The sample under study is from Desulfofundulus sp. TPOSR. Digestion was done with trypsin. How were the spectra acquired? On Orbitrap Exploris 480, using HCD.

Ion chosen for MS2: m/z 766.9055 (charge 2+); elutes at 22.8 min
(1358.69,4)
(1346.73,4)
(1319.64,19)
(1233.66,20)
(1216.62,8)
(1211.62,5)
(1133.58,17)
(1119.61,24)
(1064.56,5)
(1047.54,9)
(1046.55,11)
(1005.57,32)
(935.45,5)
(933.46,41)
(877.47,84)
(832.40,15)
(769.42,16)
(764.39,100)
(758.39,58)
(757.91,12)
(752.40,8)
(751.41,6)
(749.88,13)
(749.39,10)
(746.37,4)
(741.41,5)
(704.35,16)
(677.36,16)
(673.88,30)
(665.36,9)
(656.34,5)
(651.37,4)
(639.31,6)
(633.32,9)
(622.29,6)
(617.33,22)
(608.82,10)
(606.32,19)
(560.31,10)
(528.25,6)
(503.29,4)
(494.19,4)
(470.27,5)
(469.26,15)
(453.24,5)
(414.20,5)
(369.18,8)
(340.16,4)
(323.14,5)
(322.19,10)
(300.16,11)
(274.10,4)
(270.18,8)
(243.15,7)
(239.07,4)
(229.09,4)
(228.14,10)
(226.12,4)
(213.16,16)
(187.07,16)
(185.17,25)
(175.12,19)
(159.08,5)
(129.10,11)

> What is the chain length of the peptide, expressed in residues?
It has 13 residues.

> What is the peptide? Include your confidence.
GELNNKISAHFFR
Assignment confidence: 0.99

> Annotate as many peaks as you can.
m/z 764.39: y6
m/z 877.47: y7
m/z 758.39: precursor-NH3²⁺
m/z 1005.57: y8
m/z 673.88: y11²⁺
m/z 1119.61: y9
m/z 617.33: y10²⁺
m/z 1233.66: y10
m/z 606.32: y4
m/z 175.12: y1
m/z 187.07: b2
m/z 677.36: y5
m/z 769.42: b7
m/z 469.26: y3
m/z 757.91: precursor-H2O²⁺
m/z 300.16: b3
m/z 1046.55: b10-H2O
m/z 560.31: y9²⁺
m/z 608.82: y10-NH3²⁺
m/z 228.14: int LN
m/z 322.19: y2
m/z 1047.54: b10-NH3
m/z 665.36: y11-NH3²⁺
m/z 1216.62: y10-NH3
m/z 752.40: b7-NH3
m/z 243.15: int NK
m/z 528.25: b5
m/z 751.41: b7-H2O
m/z 639.31: b6-NH3
m/z 1211.62: b11
m/z 159.08: a2
m/z 1064.56: b10
m/z 656.34: b6
m/z 414.20: b4
m/z 1358.69: b12
m/z 503.29: y8²⁺
m/z 1346.73: y11
m/z 229.09: int NN
m/z 746.37: y6-H2O